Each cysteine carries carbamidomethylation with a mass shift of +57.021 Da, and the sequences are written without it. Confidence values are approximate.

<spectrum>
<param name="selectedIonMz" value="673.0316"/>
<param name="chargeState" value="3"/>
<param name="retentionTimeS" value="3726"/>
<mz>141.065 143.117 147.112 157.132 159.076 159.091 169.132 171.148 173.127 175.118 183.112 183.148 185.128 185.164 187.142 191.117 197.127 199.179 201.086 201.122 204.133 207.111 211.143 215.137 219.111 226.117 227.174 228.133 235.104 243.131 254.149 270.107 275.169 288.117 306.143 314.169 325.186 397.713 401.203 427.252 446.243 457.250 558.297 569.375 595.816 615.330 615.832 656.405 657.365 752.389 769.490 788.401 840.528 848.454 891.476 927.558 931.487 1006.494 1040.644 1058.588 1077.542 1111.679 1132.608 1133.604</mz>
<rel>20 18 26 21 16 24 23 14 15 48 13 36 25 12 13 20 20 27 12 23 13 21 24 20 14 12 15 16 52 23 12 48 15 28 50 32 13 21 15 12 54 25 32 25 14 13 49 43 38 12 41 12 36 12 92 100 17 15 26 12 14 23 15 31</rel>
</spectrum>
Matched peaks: b2-H2O 141.065, b2 159.076, y1 175.118, b3-H2O 270.107, b3 288.117, internal LEA 314.169, y7++ 397.713, b4 401.203, internal ILEA 427.252, y8++ 446.243, y4 457.250, y5 558.297, y11++ 595.816, y6 657.365, y14++ 752.389, y8 891.476, y9 1006.494, y10 1077.542
Candidate sequences:
- ASEILEALLADPHVTPNAR	0.99
Explained intensity: 33%
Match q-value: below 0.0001
From protein: Uncharacterized protein (PHATRDRAFT_49642, B7GBB3)
Taxon: Phaeodactylum tricornutum
Observed mass: 2016.073 Da
Order not fixed by the main ion series: A1-S2, E6-L8, P16-A18
Looks chimeric with: YAALSALSPALLR, 2+, precursor 673.40. Ions: b3 306.143, y5 569.375, y6 656.405, y7 769.490, y8 840.528, y9 927.558, y10 1040.644, b11 1058.588, y11 1111.679

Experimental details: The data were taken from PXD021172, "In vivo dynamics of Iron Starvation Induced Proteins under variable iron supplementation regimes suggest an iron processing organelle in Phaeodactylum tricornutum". Source species: Phaeodactylum tricornutum. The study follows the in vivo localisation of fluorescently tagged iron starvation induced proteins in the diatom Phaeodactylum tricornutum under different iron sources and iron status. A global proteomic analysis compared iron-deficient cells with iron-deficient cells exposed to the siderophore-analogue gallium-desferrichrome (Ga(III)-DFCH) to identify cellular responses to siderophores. The peptides result from digestion with trypsin. Mass spectrometer: Q Exactive Plus.